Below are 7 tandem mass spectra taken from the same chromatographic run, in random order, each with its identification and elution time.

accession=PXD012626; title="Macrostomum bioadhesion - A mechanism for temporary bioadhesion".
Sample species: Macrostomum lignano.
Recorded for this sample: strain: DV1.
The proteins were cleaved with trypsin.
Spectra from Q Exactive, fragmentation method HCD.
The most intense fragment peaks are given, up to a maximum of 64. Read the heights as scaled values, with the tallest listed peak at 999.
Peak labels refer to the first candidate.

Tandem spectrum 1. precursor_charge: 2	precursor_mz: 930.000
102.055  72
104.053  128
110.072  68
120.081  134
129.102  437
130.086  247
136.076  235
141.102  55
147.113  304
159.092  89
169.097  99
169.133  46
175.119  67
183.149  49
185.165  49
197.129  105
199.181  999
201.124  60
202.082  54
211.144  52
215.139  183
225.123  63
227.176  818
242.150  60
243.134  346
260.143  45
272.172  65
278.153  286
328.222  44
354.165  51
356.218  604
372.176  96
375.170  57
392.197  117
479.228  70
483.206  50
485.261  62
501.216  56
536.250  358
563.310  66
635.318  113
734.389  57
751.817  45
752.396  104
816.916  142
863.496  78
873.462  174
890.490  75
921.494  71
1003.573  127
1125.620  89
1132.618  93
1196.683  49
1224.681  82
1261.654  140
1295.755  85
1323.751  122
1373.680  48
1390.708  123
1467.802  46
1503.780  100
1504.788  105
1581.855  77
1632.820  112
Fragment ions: y1 +K (147.113), y2 +M (278.153), y3 +N (392.197), y4 +S (479.228), y5 +G (536.250), y6 +V (635.318), y7 +V (734.389), y8 +R (890.490), y9 +L (1003.573), y10 +E (1132.618), y11 +E (1261.654), y12 +E (1390.708), y13 +L (1503.780), y13 2+ (752.396), y14 +E (1632.820), y14 2+ (816.916), y15 2+ +L (873.462), b2 +IL (227.176), b3 +E (356.218), b9 (1125.620), b9 2+ (563.310), b10 +V (1224.681), b11 +V (1323.751), b13 +GS (1467.802), b14 +N (1581.855), y1-H2O (129.102), y1-NH3 (130.086), y2-H2O (260.143), y3-NH3 (375.170), y12-NH3 (1373.680), a2 (199.181), a3 (328.222), a10 (1196.683), a11 (1295.755), precursor-NH3 2+ (921.494), SN internal (202.082), LE-CO internal (215.139), LE-H2O internal (225.123), LE internal (243.134), ELE-H2O internal (354.165), ELE internal (372.176), LELE internal (485.261), ELEE internal (501.216), Imm-E (102.055), Imm-M (104.053), y13 isotope (1504.788)
Top hit: ILELEEELRVVGSNMK (confident)
Recorded at 50.6 min

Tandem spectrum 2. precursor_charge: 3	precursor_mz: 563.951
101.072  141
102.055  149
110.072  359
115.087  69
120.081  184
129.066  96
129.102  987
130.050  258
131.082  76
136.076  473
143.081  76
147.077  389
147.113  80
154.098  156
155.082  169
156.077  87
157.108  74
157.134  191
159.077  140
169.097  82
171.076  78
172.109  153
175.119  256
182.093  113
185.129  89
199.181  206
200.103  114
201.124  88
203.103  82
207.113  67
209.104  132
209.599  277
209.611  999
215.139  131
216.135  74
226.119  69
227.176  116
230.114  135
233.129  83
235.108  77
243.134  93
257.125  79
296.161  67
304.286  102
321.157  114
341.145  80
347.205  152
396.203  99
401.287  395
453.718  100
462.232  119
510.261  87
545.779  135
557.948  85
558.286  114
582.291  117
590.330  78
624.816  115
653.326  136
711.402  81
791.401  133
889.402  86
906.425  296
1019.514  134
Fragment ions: y1 +R (175.119), y3 +TA (347.205), y4 +D (462.232), y5 +K (590.330), y7 +NS (791.401), y7 2+ (396.203), y8 +D (906.425), y8 2+ (453.718), y9 +I (1019.514), y9 2+ (510.261), y10 2+ +A (545.779), y12 2+ +SA (624.816), b2 +QA (200.103), y1-H2O (157.108), y8-NH3 (889.402), b2-H2O (182.093), b3-NH3 (296.161), b6-H2O (582.291), b7-H2O (653.326), a1 (101.072), a2 (172.109), precursor-H2O 3+ (557.948), SAA internal (230.114), Imm-E (102.055), precursor-H2O 3+ isotope (558.286)
Top hit: QALESAAIDNSKDTAR (confident)
Recorded at 23.5 min

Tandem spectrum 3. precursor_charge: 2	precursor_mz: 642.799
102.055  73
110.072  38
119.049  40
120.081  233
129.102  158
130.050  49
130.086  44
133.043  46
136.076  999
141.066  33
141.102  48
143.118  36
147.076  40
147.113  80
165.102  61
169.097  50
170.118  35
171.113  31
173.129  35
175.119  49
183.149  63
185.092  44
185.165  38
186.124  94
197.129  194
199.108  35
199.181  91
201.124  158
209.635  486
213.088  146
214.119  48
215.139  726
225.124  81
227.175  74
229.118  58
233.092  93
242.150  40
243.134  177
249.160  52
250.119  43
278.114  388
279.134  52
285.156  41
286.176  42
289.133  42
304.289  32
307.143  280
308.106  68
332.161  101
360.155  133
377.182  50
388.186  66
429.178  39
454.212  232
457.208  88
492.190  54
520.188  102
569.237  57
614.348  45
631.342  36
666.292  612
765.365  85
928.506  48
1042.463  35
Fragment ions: y1 +K (147.113), y2 +C[Carbamidomethyl] (307.143), y3 +F (454.212), y4 +D (569.237), y5 +P (666.292), y6 +V (765.365), y8 +YN (1042.463), b2 +EL (243.134), y1-H2O (129.102), y1-NH3 (130.086), y2-H2O (289.133), b2-H2O (225.124), b3-H2O (388.186), a1 (102.055), a2 (215.139), PD-CO internal (185.092), NV-CO internal (186.124), VP internal (197.129), PD internal (213.088), NV internal (214.119), YN-CO internal (250.119), YN internal (278.114), FC[Carbamidomethyl] internal (308.106), PDF internal (360.155), YNV internal (377.182), PDFC[Carbamidomethyl] internal (520.188), Imm-F (120.081), Imm-C(cam) (133.043), Imm-Y (136.076)
Top hit: ELYNVPDFC[Carbamidomethyl]K (confident)
Recorded at 38.8 min

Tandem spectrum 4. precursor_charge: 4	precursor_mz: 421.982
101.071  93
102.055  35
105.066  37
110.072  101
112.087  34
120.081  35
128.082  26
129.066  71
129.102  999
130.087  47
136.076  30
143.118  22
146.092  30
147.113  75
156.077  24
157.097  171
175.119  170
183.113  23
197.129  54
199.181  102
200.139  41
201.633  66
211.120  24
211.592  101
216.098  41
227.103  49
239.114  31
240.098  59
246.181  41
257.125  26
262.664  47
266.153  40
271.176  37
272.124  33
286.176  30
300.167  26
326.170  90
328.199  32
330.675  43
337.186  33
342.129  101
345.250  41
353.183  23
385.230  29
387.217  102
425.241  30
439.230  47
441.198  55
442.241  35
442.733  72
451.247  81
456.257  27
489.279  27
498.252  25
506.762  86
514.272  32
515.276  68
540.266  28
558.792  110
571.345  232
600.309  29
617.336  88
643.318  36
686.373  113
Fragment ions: y1 +R (175.119), y3 2+ +AR (201.633), y4 2+ +E (266.153), y5 2+ +E (330.675), y6 2+ +L (387.217), y7 2+ +Q (451.247), y8 2+ +Q (515.276), y9 2+ +S (558.792), b2 +AK (200.139), b3 +Q (328.199), b4 +Q (456.257), y3-NH3 (385.230), y4-NH3 (514.272), y5-NH3 (643.318), y7-H2O 2+ (442.241), y7-NH3 2+ (442.733), y8-NH3 2+ (506.762), b2-NH3 (183.113), b4-NH3 (439.230), Imm-Q (101.071), Imm-E (102.055), Imm-R-NH3 (112.087)
Top hit: AKQQLSQQLEEARR (confident)
Recorded at 22.3 min

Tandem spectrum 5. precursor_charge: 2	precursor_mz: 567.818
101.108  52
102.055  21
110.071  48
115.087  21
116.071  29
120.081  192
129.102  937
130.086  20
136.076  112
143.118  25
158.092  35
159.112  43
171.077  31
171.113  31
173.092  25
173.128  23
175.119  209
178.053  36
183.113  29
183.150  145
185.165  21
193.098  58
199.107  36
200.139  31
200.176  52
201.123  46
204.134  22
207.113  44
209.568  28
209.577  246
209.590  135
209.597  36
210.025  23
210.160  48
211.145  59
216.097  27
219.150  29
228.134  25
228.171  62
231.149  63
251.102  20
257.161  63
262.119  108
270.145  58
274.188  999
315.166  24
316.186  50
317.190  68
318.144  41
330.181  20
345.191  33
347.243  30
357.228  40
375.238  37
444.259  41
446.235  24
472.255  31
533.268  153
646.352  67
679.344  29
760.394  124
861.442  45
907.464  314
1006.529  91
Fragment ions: y1 +R (175.119), y2 +V (274.188), y4 +GD (446.235), y5 +S (533.268), y6 +I (646.352), y7 +N (760.394), y8 +F (907.464), y9 +V (1006.529), b2 +KV (228.171), b3 +F (375.238), b8 (861.442), y1-NH3 (158.092), y2-NH3 (257.161), y6-NH3 2+ (315.166), b2-H2O (210.160), b2-NH3 (211.145), b3-H2O (357.228), b4-NH3 (472.255), a1 (101.108), a2 (200.176), a3 (347.243), IS-CO internal (173.128), IS-H2O internal (183.113), NI-CO internal (200.139), IS internal (201.123), NI internal (228.134), FN internal (262.119), Imm-F (120.081)
Top hit: KVFNISGDVR (confident)
Recorded at 27.6 min

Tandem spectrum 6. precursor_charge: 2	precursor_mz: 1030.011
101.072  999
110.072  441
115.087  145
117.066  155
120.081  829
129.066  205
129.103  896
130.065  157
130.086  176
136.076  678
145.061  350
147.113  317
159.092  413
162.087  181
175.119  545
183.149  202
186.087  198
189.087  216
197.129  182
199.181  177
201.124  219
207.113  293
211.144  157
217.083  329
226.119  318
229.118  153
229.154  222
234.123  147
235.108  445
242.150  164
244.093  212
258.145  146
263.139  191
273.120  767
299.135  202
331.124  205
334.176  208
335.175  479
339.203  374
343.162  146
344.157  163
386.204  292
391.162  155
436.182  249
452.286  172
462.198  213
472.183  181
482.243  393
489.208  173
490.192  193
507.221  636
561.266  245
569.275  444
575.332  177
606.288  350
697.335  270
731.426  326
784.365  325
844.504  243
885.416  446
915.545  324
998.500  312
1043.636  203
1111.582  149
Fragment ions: y1 +K (147.113), y3 +GM (335.175), y4 +F (482.243), y5 +S (569.275), y7 +GA (697.335), y8 +S (784.365), y9 +T (885.416), y10 +L (998.500), y11 +L (1111.582), b2 +SG (145.061), b3 +Q (273.120), b4 +Y (436.182), b5 +A (507.221), b6 +V (606.288), y1-H2O (129.103), y1-NH3 (130.086), b5-H2O (489.208), b5-NH3 (490.192), a2 (117.066), YAV internal (334.176), VDQ internal (343.162), Imm-Q (101.072), Imm-F (120.081), Imm-Y (136.076)
Top hit: SGQYAVVDQLLTSGASFGMK (confident)
Recorded at 57.4 min

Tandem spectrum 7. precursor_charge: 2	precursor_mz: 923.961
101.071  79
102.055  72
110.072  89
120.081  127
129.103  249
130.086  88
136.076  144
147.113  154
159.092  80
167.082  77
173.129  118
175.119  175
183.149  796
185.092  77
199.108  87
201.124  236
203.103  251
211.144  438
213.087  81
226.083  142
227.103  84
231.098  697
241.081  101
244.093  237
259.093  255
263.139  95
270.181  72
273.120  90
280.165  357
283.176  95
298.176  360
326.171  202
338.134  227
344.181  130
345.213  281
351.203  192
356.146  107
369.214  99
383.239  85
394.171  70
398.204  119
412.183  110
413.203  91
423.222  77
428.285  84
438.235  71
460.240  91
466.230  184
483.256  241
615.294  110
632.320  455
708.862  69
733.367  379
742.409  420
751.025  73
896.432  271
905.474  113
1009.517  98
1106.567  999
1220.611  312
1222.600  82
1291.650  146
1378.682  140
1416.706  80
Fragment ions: y1 +K (147.113), y3 +PT (345.213), y4 +D (460.240), y7 +PGK (742.409), y8 +Y (905.474), y12 (1416.706), y12 2+ (708.862), b2 +TE (231.098), b3 +I (344.181), y1-H2O (129.103), y1-NH3 (130.086), b2-H2O (213.087), b3-H2O (326.171), b4-H2O (413.203), a2 (203.103), ISP-H2O internal (280.165), PGK internal (283.176), ISP internal (298.176), PGKD internal (398.204), Imm-E (102.055), Imm-Y (136.076), Imm-W (159.092)
Top hit: TEISPIDWYPGKDPTK (fairly confident)
Probable second peptide in the scan: EEPLSANPLYTPSC[Carbamidomethyl]LR, charge 2, m/z 923.95; its peaks: y1 (175.119), b2 (259.093), b3 (356.146), y5 (632.320), y6 (733.367), y7 (896.432), y8 (1009.517), y9 (1106.567), y10 (1220.611), y11 (1291.650), y12 (1378.682)
Recorded at 41.2 min